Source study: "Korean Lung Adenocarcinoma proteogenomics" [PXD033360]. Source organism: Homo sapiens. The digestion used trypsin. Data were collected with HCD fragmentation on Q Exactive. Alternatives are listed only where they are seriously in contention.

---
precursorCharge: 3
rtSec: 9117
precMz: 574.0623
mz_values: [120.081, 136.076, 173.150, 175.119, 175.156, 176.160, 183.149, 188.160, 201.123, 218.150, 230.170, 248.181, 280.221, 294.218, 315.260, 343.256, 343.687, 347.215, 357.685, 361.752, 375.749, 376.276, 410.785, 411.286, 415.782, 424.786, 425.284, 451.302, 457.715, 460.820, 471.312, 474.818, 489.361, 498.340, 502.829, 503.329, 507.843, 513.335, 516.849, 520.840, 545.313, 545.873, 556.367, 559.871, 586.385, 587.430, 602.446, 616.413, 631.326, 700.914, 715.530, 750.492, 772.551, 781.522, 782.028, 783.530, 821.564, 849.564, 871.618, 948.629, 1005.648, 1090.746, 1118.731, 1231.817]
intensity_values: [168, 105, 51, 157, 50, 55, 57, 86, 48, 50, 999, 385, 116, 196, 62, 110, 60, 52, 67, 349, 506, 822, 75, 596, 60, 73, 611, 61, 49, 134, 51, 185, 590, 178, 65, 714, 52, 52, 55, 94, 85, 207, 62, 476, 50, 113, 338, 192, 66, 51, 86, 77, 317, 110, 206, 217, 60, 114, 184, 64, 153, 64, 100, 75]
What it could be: {"(tmt)-K(tmt)YVVGLIIK(tmt)": "very high"}
Mods: a TMT 6/10/11-plex tag on the N-terminus, a TMT 6/10/11-plex tag on K1 and a TMT 6/10/11-plex tag on K9
Molecular formula: C75[13C]12H149N14[15N]3O17
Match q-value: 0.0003
Observed mass: 1719.165 Da
Order not fixed by the main ion series: none
Labelled peaks: 230.170 -> tag ion | 376.276 -> y1 | 503.329 -> b5 2+ | 425.284 -> b3 2+ | 489.361 -> y2 | 375.749 -> b2 2+ | 559.871 -> b6 2+ | 602.446 -> y3 | 772.551 -> y5 | 294.218 -> b1 2+ | 616.413 -> b7 2+ | 474.818 -> b4 2+ | 871.618 -> y6 | 1005.648 -> b5 | 849.564 -> b3 | 587.430 -> b1 | 136.076 -> immonium Y | 1118.731 -> b6 | 715.530 -> y4 | 750.492 -> b2 | 1231.817 -> b7 | 948.629 -> b4 | 1090.746 -> a6 | 821.564 -> a3